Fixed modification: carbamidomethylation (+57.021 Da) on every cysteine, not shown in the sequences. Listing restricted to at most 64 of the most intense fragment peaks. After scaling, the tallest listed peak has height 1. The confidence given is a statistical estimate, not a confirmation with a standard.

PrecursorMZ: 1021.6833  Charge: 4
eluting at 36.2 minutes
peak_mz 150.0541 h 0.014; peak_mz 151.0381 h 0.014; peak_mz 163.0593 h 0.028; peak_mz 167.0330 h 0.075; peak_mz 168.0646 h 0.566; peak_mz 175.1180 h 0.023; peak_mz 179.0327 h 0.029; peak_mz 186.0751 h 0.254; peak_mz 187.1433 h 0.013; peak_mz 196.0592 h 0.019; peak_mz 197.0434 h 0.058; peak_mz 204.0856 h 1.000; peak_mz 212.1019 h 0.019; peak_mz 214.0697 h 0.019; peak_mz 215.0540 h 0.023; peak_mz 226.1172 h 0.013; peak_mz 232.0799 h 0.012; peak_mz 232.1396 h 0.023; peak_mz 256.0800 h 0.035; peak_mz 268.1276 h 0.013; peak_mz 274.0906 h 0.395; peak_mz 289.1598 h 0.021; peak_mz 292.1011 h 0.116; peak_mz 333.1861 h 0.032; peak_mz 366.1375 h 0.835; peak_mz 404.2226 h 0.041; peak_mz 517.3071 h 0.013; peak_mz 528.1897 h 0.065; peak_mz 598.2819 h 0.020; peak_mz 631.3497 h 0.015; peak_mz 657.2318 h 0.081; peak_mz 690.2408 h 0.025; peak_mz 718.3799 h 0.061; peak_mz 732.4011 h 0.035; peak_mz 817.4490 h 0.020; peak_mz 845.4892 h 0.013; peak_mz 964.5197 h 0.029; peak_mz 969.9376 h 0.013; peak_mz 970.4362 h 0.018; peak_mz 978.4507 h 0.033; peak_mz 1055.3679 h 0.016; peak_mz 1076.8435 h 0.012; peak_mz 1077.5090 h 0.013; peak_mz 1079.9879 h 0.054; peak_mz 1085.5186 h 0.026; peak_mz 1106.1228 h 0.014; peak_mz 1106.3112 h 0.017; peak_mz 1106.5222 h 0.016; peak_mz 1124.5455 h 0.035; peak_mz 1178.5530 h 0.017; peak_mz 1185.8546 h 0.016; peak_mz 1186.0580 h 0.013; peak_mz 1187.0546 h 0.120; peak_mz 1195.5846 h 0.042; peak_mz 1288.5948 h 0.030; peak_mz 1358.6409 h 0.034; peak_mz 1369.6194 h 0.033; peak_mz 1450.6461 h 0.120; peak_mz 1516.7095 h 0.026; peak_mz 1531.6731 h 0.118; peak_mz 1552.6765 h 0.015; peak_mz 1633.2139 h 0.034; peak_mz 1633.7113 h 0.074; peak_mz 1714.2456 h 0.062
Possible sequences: {"ITPNNN[+1913.6770]GTYACFVSNLATGR": "fairly confident"}
Mods: an N-glycan of composition HexNAc4Hex5NeuAc1 on N6
Precursor error: -0.1 ppm
Bond coverage: 14 of 19
Neutral mass: 4082.704 Da
Order taken from the database: I1-T2, P3-N6, G7-T8
What each peak is: HexNAc at 204.09, HexHexNAc at 366.14, HexNAc-2H2O at 168.06, NeuAc-H2O at 274.09, HexNAc-H2O at 186.08, Y1^2+ at 1187.05, Y4^2+ at 1450.65, Y5^2+ at 1531.67, NeuAc at 292.10, HexHexNAcNeuAc at 657.23, Hex2HexNAc at 528.19, y7 at 718.38, y11 at 1195.58, y4 at 404.22, y10 at 1124.55, y12 at 1358.64, Y3^2+ at 1369.62, y18^2+ at 978.45, y3 at 333.19, Y2^2+ at 1288.59, y9 at 964.52, Y0^2+ at 1085.52, y14 at 1516.71, y1 at 175.12, y2 at 232.14, y8 at 817.45, internal PN at 212.10, y18-NH3^2+ iso1 at 970.44, y11-NH3 at 1178.55, y6 at 631.35, y5 at 517.31, a2 at 187.14, y18-NH3^2+ at 969.94

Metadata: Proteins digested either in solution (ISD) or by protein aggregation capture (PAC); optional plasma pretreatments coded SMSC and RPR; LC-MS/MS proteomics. The digesting enzyme was trypsin. MS2 fragmentation method: HCD.